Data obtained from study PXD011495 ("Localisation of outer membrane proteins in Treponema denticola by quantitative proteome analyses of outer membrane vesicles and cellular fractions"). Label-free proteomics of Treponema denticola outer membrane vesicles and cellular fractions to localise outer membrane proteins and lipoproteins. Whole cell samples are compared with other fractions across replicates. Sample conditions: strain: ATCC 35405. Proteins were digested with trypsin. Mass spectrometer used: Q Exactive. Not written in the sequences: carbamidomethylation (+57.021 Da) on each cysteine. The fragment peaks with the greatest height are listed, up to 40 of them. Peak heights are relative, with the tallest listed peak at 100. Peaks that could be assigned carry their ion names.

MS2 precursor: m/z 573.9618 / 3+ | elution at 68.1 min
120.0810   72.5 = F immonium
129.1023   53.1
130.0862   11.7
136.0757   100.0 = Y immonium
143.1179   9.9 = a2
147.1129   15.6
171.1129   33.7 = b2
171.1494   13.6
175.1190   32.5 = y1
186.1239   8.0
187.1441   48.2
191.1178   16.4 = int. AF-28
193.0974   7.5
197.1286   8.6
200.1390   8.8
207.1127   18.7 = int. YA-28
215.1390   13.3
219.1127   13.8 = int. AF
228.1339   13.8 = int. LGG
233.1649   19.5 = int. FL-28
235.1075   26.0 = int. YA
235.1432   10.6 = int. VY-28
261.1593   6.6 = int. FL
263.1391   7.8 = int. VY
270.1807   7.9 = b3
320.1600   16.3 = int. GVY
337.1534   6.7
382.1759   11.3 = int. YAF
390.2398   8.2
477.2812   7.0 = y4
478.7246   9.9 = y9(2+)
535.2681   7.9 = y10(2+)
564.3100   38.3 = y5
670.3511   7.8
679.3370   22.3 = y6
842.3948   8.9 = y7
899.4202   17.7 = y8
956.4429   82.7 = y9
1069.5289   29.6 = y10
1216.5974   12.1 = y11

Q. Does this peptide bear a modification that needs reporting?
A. No, none.

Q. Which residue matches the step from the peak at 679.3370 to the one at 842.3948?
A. The interval measures 163.0578 and matches tyrosine (Y), residue mass 163.0633.

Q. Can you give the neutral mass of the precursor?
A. Neutral mass = 3 × (m/z − 1.00728) = 1718.864 Da.

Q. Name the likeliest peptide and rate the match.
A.
* IGVYAFLGGYDSSSKR (0.99)

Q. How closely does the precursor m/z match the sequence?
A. Computed m/z 573.9615, giving +0.5 ppm error.

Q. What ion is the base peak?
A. m/z 136.0757 is labelled Y immonium, which refers to the immonium ion of tyrosine.

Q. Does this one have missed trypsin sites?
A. Number missed: 1, directly after K15.

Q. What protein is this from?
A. Uncharacterized protein (TDE_2288, Q73KD0), residues 127 to 142.